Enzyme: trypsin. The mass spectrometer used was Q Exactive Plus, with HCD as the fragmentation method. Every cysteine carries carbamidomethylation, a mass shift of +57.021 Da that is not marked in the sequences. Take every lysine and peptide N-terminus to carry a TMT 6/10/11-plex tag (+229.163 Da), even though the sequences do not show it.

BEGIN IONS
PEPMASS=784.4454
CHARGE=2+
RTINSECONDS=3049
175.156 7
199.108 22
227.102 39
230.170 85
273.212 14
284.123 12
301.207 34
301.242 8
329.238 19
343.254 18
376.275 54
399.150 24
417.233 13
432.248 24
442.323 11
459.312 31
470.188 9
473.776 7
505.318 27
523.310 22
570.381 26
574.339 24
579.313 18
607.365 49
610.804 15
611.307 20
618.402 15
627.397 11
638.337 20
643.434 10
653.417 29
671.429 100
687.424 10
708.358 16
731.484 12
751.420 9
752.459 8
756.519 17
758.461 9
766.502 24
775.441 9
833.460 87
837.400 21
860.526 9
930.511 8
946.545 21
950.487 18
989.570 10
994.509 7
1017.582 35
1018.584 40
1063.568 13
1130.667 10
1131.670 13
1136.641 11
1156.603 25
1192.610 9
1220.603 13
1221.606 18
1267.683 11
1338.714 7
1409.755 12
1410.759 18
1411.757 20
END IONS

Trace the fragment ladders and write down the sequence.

The precursor, m/z 784.4454 with charge state 2+, has neutral mass 1566.876 Da.

Series: y; read from: C-terminus; start: water plus a proton (19.018):
y1 376.275: +357.257 = K(+229.16)
y2 505.318: +129.043 = E
y3 618.402: +113.084 = L/I
y4 731.484: +113.082 = L/I
y5 860.526: +129.042 = E
y6 989.570: +129.044 = E
y7 1136.641: +147.071 = F
y8 1267.683: +131.042 = M
The whole peptide (MH+) lies 300.20 above the last y ion, matching A with the terminal +229.16

b ladder, starting at 1.007 for a proton, read from the N-terminus:
b1 301.207: +300.200 = A with the terminal +229.16
b2 432.248: +131.041 = M
b3 579.313: +147.065 = F
b4 708.358: +129.045 = E
b5 837.400: +129.042 = E
b6 950.487: +113.087 = L/I
b7 1063.568: +113.081 = L/I
b8 1192.610: +129.042 = E
Difference between MH+ less water and the last b ion: 357.26 = K(+229.16)

Matched peptide: AMFEELIEK. Calculated mass: 1566.873 Da. The mass differences alone cannot distinguish L from I.

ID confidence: very high, 99%
Fragment matches:
376.275 y(1)
505.318 y(2)
618.402 y(3)
731.484 y(4)
860.526 y(5)
989.570 y(6)
1136.641 y(7)
1267.683 y(8)
301.207 b(1)
432.248 b(2)
579.313 b(3)
708.358 b(4)
837.400 b(5)
950.487 b(6)
1063.568 b(7)
1192.610 b(8)
273.212 a(1)
775.441 parent-18(2+)
230.170 intact tag